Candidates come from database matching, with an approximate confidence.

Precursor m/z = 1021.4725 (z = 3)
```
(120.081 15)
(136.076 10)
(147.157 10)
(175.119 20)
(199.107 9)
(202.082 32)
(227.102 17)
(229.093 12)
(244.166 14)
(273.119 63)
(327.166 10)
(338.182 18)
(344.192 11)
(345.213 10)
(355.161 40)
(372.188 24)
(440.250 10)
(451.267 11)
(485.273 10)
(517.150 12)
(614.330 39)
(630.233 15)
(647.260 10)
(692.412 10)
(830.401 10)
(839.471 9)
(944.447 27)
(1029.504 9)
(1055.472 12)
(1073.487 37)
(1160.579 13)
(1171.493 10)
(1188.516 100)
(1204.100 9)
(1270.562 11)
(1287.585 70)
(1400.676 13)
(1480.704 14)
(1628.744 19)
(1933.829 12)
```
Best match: not identified
Precursor neutral mass: 3061.396 Da

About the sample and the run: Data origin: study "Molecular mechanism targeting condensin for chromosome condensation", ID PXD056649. Sample from Saccharomyces cerevisiae. Experimental condition: material: recombinant full-length Sgo1 with condensin holo-complex; treatment: BS3 crosslinking; extract: gel band, GluC then trypsin digest. Enzymatic digestion was performed using trypsin. The mass spectrometer used for acquisition was Orbitrap Fusion Lumos.